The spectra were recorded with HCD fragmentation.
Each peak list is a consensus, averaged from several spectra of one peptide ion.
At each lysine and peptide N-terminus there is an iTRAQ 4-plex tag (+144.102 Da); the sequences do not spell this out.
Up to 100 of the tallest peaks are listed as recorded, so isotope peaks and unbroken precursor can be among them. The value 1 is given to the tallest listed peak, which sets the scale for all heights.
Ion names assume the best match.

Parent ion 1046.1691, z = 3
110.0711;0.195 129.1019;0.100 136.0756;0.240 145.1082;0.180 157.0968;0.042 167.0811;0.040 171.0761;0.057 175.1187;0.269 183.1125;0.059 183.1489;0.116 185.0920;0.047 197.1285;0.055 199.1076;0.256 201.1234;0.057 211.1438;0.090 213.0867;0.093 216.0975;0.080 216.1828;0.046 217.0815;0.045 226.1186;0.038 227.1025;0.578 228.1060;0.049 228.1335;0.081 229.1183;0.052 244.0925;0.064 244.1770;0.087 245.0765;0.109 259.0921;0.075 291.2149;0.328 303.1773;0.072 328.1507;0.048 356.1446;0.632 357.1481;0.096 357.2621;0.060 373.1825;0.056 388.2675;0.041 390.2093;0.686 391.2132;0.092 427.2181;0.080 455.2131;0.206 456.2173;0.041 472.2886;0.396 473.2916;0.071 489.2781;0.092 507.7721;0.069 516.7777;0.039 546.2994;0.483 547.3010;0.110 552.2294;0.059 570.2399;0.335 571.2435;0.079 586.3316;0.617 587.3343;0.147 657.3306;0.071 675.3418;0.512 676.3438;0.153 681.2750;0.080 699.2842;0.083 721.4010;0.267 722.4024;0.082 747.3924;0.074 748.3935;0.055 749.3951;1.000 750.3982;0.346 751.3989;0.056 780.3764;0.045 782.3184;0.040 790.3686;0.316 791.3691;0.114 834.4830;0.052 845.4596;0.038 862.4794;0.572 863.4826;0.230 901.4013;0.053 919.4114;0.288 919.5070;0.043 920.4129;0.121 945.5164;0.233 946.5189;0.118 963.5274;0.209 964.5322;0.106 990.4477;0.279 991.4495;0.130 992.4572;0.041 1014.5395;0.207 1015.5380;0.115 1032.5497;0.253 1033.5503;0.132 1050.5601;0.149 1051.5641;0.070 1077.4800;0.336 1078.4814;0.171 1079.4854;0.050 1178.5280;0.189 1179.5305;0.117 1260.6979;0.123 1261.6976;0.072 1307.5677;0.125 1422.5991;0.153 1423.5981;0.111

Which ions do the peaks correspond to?
m/z 175.1187: y_1 +R
m/z 303.1773: y_2 +Q
m/z 390.2093: y_3 +S
m/z 489.2781: y_4 +V
m/z 546.2994: y_5 +G
m/z 675.3418: y_6 +E
m/z 790.3686: y_7 +D
m/z 919.4114: y_8 +E
m/z 990.4477: y_9 +A
m/z 1077.4800: y_10 +S
m/z 1178.5280: y_11 +T
m/z 1307.5677: y_12 +E
m/z 1422.5991: y_13 +D
m/z 244.1770: b_1 +V
m/z 357.2621: b_2 +L
m/z 472.2886: b_3 +D
m/z 586.3316: b_4 +N
m/z 749.3951: b_5 +Y
m/z 862.4794: b_6 +L
m/z 963.5274: b_7 +T
m/z 1050.5601: b_8 +S
m/z 1260.6979: b_10 +PL
m/z 373.1825: y_3-NH3
m/z 657.3306: y_6-H2O
m/z 901.4013: y_8-H2O
m/z 845.4596: b_6-NH3
m/z 945.5164: b_7-H2O
m/z 1032.5497: b_8-H2O
m/z 216.1828: a_1
m/z 721.4010: a_5
m/z 834.4830: a_6
m/z 129.1019: internal GV-CO
m/z 157.0968: internal GV
m/z 167.0811: internal SP-H2O
m/z 183.1489: internal PL-CO
m/z 185.0920: internal SP
m/z 199.1076: internal PE-CO
m/z 201.1234: internal LD-CO
m/z 211.1438: internal PL
m/z 216.0975: internal SQ
m/z 217.0815: internal DE-CO
m/z 227.1025: internal PE
m/z 229.1183: internal LD
m/z 245.0765: internal DE
m/z 259.0921: internal EE
m/z 356.1446: internal PEE
m/z 455.2131: internal PEEV
m/z 570.2399: internal PEEVD
m/z 699.2842: internal PEEVDE
m/z 136.0756: imm Y
m/z 145.1082: intact tag
m/z 228.1060: internal PE+i
m/z 357.1481: internal PEE+i
m/z 391.2132: y_3+i
m/z 456.2173: internal PEEV+i
m/z 473.2916: b_3+i
m/z 547.3010: y_5+i
m/z 571.2435: internal PEEVD+i
m/z 587.3343: b_4+i
m/z 676.3438: y_6+i
m/z 722.4024: a_5+i
m/z 750.3982: b_5+i
m/z 751.3989: b_5+2i
m/z 791.3691: y_7+i
m/z 863.4826: b_6+i
m/z 920.4129: y_8+i
m/z 946.5189: b_7-H2O+i
m/z 964.5322: b_7+i
m/z 991.4495: y_9+i
m/z 992.4572: y_9+2i
m/z 1033.5503: b_8-H2O+i
m/z 1051.5641: b_8+i
m/z 1078.4814: y_10+i
m/z 1079.4854: y_10+2i
m/z 1179.5305: y_11+i
m/z 1261.6976: b_10+i
m/z 1423.5981: y_13+i

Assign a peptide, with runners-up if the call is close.
VLDNYLTSPLPEEVDETSAEDEGVSQR
Estimated probability: 99%

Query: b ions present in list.
b1, b2, b3, b4, b5, b6, b7, b8 and b10.

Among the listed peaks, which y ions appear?
y1, y2, y3, y4, y5, y6, y7, y8, y9, y10, y11, y12 and y13.

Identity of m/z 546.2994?
For m/z 546.2994, the assignment is y_5: the last 5 residues (GVSQR), charge 1+.